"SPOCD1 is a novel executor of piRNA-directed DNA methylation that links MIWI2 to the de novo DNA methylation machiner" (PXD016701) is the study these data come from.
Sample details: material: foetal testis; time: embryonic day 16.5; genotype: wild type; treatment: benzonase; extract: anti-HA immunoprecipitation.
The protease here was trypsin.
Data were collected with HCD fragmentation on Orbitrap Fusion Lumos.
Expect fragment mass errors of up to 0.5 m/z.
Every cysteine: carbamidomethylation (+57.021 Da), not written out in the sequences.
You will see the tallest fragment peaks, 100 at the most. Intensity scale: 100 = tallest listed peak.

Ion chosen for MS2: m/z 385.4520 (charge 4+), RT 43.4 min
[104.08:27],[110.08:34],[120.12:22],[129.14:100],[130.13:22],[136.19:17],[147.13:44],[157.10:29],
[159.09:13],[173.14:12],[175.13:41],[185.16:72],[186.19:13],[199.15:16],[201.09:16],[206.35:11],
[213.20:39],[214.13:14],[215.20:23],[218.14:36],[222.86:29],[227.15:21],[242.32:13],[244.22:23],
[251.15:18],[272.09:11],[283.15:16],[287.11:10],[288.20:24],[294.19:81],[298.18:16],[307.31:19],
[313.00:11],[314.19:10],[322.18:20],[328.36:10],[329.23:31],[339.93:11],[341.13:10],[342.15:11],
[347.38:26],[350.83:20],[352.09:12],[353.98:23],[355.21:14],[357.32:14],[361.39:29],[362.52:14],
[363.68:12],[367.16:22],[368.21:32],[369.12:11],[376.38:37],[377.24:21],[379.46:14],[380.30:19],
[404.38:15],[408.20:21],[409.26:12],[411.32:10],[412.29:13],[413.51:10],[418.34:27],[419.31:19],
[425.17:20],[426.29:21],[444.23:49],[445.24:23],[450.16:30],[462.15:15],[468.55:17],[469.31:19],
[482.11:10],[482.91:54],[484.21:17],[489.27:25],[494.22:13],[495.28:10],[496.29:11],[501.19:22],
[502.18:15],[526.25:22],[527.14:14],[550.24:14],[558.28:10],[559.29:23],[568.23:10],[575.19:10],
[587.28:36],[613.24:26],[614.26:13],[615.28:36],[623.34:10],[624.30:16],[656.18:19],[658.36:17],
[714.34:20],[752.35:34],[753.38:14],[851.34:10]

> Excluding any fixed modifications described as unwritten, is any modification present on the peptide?
No reportable modification.

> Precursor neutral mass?
First m/z − 1.00728, then × 4: 1537.779 Da.

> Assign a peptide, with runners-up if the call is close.
IVKVEHEEMPEAK - 0.99

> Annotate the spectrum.
104.08 immonium M
110.08 immonium H
129.14 y1-H2O
147.13 y1
185.16 a2
213.20 b2
218.14 y2
353.98 b6++
418.34 b7++
426.29 y4-H2O
444.23 y4
482.91 b8++
550.24 y9++
558.28 y5-NH3

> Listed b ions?
b2, b6, b7 and b8.

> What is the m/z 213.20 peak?
mz=213.20; ion=b2; description=the first 2 residues (IV), charge 1+

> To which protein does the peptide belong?
Protein Njmu-R1 (Q9CYI0), residues 366 to 378 (shared; other genes: 1).

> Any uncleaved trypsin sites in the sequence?
1 skipped, after K3.